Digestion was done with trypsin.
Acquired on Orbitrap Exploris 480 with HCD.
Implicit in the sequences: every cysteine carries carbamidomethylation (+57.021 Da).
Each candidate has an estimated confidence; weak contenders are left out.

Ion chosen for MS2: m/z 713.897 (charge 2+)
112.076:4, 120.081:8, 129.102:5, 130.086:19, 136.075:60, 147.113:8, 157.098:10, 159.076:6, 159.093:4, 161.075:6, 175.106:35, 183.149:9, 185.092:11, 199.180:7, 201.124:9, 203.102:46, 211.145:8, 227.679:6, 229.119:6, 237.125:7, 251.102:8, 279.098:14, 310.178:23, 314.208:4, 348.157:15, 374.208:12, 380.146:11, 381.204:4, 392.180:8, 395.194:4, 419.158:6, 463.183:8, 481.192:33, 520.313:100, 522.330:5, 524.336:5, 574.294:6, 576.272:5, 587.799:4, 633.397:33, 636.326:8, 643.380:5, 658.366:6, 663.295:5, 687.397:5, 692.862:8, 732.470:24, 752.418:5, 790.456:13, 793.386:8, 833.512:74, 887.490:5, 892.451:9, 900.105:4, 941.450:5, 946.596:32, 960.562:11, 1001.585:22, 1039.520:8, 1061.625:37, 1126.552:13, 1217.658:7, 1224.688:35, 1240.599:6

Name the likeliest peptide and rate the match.
TTYDITVLPIYK
How sure: 0.99
Other candidates: none

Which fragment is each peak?
y1 147.113, y2 310.178, y4 520.313, y5 633.397, y6 732.470, y7 833.512, y8 946.596, y9 1061.625, y10 1224.688, b2 203.102, b4 481.192, y1-H2O 129.102, y1-NH3 130.086, b2-H2O 185.092, b3-H2O 348.157, b4-H2O 463.183, b5-H2O 576.272, a2 175.106, internal-LP-CO 183.149, internal-TV 201.124, internal-LP 211.145, internal-DI 229.119, internal-YD-CO 251.102, internal-YD 279.098, internal-ITV 314.208, internal-PIY 374.208, internal-TYD 380.146, internal-YDI 392.180, Imm-Y 136.075